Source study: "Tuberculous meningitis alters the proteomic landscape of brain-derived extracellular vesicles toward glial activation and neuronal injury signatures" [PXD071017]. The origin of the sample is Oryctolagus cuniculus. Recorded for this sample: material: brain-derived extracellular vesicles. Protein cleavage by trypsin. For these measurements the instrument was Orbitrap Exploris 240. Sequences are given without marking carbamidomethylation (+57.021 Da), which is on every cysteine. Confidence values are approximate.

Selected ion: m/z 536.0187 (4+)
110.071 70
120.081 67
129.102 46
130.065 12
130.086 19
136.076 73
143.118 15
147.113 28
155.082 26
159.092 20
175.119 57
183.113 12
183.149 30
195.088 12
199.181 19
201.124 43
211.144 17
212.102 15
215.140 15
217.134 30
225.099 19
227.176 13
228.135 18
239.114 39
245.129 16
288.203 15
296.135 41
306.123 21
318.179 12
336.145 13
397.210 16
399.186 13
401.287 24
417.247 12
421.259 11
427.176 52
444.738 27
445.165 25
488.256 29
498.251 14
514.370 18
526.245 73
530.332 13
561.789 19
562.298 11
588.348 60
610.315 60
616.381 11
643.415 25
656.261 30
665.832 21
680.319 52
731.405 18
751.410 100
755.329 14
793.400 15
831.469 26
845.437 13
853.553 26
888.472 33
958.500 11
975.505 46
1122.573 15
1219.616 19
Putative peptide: THGMVPGLEPFSHYSLNVR, high
Mods: none
Calculated monoisotopic mass: 2140.0524 Da
Matched intensity: 66%
Bond coverage: 13 of 18
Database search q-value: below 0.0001
Source protein: Neuronal cell adhesion molecule (NRCAM, A0A5F9DCZ1)
Protein positions: 911-929
Organism: Oryctolagus cuniculus
Order not shown by the fragments: T1-H2, P6-G7, S15-V18
Peak assignments: 110.07 = Imm-H, 120.08 = Imm-F, 136.08 = Imm-Y, 155.08 = int PG, 175.12 = y1, 183.11 = int SL-H2O, 195.09 = int HG, 201.12 = int SL, 217.13 = int PF-CO, 225.10 = int SH, 228.14 = int LN, 239.11 = b2, 245.13 = int PF, 296.14 = b3, 397.21 = b8²⁺, 427.18 = b4, 444.74 = y7²⁺, 488.26 = y8²⁺, 498.25 = a5, 526.25 = b5, 561.79 = y9²⁺, 588.35 = y5, 610.32 = y10²⁺, 665.83 = y11-H2O²⁺, 680.32 = b7, 751.41 = y6, 793.40 = b8, 888.47 = y7, 975.51 = y8, 1122.57 = y9, 1219.62 = y10